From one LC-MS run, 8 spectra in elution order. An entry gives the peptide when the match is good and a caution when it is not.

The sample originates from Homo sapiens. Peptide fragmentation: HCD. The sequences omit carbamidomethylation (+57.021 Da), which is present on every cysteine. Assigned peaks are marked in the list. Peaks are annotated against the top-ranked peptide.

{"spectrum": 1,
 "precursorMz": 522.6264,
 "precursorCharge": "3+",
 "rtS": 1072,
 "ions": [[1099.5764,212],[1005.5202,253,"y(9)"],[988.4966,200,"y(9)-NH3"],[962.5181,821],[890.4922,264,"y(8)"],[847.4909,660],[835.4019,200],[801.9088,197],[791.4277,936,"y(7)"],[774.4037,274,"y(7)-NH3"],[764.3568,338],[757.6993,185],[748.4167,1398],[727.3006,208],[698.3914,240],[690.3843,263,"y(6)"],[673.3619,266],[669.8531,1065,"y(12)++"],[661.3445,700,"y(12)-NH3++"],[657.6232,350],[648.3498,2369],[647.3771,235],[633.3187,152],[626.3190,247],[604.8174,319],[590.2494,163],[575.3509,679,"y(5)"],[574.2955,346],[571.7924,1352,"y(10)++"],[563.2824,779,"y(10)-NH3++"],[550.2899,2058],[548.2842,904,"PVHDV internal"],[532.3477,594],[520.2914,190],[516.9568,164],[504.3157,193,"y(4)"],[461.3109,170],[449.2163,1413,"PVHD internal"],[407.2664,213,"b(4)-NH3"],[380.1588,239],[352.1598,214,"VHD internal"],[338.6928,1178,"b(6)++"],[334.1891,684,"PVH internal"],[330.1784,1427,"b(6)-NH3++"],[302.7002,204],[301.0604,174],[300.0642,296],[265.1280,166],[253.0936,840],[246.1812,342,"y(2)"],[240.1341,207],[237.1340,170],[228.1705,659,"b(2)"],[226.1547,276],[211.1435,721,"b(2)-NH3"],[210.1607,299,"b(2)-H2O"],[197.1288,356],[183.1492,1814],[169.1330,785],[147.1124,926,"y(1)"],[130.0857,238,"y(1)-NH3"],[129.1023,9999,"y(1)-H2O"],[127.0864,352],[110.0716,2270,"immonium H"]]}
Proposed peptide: KVPVHDVTDASK[Carbamyl]VK - highly likely; [Carbamyl]-KVPVHDVTDASKVK - less likely
Same sequence; the site is what is uncertain.
Error: +0.0 ppm
Organism: Homo sapiens

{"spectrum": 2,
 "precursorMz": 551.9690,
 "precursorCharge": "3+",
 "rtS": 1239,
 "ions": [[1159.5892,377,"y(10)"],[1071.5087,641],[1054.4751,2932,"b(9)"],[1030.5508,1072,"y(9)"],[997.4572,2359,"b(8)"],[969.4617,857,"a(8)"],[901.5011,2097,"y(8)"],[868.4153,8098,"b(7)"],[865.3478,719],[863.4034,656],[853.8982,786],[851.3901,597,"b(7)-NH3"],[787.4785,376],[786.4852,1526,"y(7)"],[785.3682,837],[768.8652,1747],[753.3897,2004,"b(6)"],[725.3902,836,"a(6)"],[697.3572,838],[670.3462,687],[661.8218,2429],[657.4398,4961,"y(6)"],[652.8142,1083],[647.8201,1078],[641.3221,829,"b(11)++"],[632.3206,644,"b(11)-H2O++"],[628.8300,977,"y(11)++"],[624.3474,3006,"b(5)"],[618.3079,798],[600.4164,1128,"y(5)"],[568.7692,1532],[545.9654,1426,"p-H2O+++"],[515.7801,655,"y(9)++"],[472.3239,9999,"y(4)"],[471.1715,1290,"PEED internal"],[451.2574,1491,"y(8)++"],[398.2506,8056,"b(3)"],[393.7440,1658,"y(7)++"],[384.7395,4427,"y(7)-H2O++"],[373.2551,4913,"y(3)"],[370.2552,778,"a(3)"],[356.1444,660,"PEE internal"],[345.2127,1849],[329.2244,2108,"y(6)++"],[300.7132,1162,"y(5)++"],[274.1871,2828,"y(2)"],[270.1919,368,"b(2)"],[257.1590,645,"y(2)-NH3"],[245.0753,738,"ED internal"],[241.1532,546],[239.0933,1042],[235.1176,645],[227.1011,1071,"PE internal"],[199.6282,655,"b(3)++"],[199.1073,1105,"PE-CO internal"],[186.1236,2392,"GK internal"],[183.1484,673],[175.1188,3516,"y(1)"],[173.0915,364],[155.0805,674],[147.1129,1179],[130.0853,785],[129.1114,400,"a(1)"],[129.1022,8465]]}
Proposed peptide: RIQPEEDEGKVVVR - almost certain
Error: +0.4 ppm

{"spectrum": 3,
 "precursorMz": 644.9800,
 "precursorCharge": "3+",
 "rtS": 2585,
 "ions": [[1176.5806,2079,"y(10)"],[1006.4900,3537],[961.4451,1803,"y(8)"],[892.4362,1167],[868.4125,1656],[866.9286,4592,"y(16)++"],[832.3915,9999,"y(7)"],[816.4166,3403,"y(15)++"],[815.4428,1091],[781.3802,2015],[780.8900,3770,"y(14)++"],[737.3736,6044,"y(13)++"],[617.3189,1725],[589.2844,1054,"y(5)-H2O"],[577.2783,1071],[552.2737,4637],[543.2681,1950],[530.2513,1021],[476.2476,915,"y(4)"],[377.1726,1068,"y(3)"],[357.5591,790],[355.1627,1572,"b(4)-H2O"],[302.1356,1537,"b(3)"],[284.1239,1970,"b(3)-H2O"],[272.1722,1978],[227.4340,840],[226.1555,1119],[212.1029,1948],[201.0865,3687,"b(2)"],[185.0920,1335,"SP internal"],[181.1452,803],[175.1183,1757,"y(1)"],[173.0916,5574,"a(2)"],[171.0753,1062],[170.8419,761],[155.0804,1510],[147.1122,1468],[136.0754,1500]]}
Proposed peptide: AETASPSLSKEPQMVSDR - almost certain
Error: -4.0 ppm
Organism: Homo sapiens

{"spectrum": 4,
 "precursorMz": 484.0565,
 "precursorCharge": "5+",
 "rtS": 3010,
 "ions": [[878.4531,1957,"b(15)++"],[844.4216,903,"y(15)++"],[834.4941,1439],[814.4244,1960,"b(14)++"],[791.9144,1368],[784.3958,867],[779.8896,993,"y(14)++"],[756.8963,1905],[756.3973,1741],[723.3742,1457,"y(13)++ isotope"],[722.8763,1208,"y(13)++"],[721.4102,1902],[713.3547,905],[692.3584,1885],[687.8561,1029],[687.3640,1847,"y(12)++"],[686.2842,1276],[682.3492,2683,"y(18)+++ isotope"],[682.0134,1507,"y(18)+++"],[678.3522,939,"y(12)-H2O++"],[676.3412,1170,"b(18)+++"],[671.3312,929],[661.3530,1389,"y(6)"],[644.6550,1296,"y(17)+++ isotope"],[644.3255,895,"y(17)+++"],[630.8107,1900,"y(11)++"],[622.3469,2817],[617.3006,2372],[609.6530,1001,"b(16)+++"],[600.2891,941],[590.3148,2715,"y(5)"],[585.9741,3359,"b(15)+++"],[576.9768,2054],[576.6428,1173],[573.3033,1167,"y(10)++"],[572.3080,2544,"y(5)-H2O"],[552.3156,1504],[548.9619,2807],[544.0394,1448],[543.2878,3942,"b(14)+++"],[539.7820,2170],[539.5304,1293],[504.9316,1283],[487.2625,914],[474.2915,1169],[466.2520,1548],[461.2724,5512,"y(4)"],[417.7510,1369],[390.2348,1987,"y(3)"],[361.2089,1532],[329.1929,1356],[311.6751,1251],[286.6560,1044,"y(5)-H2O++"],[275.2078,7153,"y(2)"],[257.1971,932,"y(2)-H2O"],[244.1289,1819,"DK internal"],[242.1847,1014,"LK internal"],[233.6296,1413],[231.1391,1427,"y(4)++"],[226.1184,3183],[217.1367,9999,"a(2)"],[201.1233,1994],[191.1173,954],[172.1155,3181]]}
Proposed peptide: MLKLDKENALDRAEQAEADKK - about even; MLKLDKENAIDRAEQAEADKK - about even
The I/L forms fit the peaks equally well.

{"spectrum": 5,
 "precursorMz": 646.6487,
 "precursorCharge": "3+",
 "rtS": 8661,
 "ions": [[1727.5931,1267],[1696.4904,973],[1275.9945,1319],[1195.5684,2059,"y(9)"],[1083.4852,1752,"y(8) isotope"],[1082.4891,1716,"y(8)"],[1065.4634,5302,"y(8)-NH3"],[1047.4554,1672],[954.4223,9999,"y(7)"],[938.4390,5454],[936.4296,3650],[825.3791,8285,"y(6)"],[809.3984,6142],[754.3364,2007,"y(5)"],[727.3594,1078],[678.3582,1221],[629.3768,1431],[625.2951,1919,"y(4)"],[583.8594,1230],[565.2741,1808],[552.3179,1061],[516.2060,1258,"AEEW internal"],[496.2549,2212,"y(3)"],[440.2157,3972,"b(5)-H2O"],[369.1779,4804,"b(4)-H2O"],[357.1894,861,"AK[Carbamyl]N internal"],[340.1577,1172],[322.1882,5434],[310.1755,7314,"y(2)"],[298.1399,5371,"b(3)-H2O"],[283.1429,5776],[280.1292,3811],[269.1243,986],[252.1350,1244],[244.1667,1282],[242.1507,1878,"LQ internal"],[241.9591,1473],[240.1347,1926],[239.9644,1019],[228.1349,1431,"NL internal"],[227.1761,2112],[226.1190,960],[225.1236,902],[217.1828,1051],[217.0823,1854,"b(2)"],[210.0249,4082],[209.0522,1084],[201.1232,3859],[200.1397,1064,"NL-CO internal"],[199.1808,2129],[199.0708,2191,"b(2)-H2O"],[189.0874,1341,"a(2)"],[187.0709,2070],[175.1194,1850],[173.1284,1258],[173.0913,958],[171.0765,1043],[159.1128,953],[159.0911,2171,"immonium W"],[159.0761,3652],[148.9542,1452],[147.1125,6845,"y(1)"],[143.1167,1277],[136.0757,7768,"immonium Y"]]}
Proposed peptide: ESVAAK[Carbamyl]NLQEAEEWYK - almost certain
Error: +3.9 ppm
Organism: Homo sapiens

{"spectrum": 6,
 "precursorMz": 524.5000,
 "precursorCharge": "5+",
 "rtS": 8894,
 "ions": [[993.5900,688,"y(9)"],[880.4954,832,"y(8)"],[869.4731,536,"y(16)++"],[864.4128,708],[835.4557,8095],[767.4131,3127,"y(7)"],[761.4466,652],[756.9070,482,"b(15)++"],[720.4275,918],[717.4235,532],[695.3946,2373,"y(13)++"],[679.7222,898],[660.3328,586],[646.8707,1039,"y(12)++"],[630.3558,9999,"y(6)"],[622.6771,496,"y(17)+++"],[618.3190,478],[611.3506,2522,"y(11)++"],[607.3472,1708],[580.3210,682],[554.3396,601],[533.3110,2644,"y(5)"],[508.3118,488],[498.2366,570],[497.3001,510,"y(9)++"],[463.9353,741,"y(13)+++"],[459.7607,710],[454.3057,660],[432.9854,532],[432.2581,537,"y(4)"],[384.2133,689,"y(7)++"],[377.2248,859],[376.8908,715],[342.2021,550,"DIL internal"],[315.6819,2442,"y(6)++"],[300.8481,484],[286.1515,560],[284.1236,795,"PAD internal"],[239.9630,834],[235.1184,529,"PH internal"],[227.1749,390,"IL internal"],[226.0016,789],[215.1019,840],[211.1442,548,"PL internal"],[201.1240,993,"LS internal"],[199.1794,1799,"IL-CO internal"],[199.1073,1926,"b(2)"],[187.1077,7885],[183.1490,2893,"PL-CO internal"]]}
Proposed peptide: TPLSALGLKPHNPADILLHPTGVTR - almost certain
Error: -2.6 ppm

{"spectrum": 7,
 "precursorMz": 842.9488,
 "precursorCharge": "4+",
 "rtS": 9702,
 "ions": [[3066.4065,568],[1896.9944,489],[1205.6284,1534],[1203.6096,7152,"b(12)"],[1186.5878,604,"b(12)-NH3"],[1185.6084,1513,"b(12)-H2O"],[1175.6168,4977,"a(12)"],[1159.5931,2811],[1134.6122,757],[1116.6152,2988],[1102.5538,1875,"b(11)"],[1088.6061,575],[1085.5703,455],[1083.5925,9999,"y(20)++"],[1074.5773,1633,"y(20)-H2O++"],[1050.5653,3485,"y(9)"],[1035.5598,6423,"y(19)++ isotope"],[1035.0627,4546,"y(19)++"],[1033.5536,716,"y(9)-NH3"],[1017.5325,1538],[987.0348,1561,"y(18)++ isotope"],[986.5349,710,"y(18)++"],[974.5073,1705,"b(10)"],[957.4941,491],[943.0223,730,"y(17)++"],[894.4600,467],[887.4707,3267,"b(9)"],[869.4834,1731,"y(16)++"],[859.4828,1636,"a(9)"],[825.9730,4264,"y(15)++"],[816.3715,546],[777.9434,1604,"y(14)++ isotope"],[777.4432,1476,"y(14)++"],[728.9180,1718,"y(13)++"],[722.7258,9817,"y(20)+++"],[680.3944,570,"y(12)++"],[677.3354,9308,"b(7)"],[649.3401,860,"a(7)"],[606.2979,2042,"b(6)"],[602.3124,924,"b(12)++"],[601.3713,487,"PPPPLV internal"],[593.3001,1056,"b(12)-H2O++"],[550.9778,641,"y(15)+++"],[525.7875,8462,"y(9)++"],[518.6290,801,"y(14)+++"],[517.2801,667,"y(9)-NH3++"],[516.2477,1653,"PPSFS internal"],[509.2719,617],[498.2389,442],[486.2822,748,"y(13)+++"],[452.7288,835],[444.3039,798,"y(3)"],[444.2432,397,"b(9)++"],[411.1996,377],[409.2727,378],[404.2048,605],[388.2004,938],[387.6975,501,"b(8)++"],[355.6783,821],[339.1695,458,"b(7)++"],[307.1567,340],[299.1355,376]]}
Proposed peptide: RASGSFAPISQTPPSFSPPPPLVPPAPEDLRR - almost certain
Error: -0.5 ppm
Organism: Homo sapiens

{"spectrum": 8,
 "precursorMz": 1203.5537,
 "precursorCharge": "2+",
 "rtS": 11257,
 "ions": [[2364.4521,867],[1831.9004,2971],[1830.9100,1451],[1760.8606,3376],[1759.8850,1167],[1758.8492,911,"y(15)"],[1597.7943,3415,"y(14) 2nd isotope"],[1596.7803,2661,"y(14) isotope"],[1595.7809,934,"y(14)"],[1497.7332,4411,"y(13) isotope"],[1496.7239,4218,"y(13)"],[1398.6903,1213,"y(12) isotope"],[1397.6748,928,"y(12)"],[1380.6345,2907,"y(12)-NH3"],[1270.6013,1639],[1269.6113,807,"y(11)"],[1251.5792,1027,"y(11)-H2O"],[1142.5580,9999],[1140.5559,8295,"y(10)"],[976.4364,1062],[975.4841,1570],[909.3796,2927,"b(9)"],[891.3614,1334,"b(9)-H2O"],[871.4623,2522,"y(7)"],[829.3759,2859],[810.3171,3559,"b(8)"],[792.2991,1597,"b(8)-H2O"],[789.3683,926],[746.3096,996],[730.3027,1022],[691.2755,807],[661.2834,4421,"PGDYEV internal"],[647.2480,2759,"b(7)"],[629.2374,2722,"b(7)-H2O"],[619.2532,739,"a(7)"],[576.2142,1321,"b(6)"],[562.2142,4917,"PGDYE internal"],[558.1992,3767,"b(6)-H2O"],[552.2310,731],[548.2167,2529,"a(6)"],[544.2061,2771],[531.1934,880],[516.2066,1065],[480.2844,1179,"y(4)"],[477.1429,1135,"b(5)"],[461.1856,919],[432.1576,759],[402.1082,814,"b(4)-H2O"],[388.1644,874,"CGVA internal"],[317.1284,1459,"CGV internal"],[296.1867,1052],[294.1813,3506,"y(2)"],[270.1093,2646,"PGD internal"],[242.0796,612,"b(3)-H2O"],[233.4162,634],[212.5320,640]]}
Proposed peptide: DGSCGVAYVVQEPGDYEVSVKF picked at isotope +1 - highly likely
Organism: Homo sapiens